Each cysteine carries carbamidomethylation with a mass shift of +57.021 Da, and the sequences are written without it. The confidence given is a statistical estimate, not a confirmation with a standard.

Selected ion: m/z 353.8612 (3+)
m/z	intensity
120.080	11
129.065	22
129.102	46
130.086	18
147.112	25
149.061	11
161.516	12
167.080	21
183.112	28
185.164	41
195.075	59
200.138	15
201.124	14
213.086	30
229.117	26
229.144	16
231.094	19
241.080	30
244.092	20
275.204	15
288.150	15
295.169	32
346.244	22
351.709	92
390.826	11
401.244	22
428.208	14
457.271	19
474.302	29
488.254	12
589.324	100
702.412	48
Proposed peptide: EEVLDQAKK
Probability: 99%
PTMs: none; Precursor mass error: +0.9 ppm; Cleavages seen: 7 of 8; Species: Caenorhabditis elegans; Observed mass: 1058.562 Da; Order not fixed by the main ion series: none
Assigned peaks: y5 at 589.32, y6(2+) at 351.71, y6 at 702.41, y1-18 at 129.10, y5(2+) at 295.17, b2-18 at 241.08, y4 at 474.30, int(EV) at 229.12, y1 at 147.11, y3 at 346.24, y7(2+) at 401.24, int(DQ) at 244.09, y4-17 at 457.27, a2 at 231.09, y1-17 at 130.09, y4-17(2+) at 229.14, int(AK) at 200.14, y2 at 275.20, int(EV-28) at 201.12

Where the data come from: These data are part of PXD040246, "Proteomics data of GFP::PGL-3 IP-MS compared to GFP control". This one is from Caenorhabditis elegans. Experimental condition: material: embryos; treatment: heat stress (26 °C); extract: GFP-Trap immunoprecipitation. The digestion used trypsin. Acquired on Orbitrap Exploris 480 with HCD.